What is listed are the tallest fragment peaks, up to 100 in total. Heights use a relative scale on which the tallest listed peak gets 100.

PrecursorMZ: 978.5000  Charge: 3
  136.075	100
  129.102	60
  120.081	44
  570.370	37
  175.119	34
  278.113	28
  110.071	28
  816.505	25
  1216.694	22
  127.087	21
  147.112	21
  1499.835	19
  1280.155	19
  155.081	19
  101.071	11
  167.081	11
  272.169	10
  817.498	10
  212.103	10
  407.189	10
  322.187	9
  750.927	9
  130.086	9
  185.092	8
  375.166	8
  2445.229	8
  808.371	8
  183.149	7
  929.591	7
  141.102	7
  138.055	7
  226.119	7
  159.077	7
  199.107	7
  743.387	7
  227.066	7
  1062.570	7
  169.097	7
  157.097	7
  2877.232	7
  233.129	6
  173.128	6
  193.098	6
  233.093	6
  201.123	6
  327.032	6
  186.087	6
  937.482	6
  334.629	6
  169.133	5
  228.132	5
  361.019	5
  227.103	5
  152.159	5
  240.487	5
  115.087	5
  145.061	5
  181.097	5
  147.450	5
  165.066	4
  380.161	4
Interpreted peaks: imm Y 136.075; internal-VG-CO 129.102; imm F 120.081; y5 570.370; y1 175.119; b3 278.113; y7 816.505; y11 1216.694; internal-GP-CO 127.087; y14 1499.835; internal-GP 155.081; imm Q 101.071; internal-PS-H2O 167.081; y2 272.169; internal-GGP 212.103; internal-PPPD 407.189; internal-PS 185.092; b4 375.166; y8 929.591; internal-QP 226.119; internal-GT 159.077; internal-VG 157.097; a2 193.098; internal-GQ 186.087; internal-SG 145.061
What it could be:
1) YGGPPPDSVYSGQQPSVGTEIFVGKIPR picked at isotope +1, fair
2) YGGPPPDSVYSGQ[+0.9840]QPSVGTEIFVGKIPR, speculative
3) YGGPPPDSVYSGQQ[+0.9840]PSVGTEIFVGKIPR, speculative
Protein: Heterogeneous nuclear ribonucleoprotein Q (SYNCRIP, O60506)

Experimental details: The specimen is from Homo sapiens. Sample details: material: primary fibroblasts; treatment: untreated control; extract: nuclear protein fraction; method: LC-MS/MS Q Exactive, data-dependent, label-free. The digest was prepared with trypsin. Fragmentation method: HCD.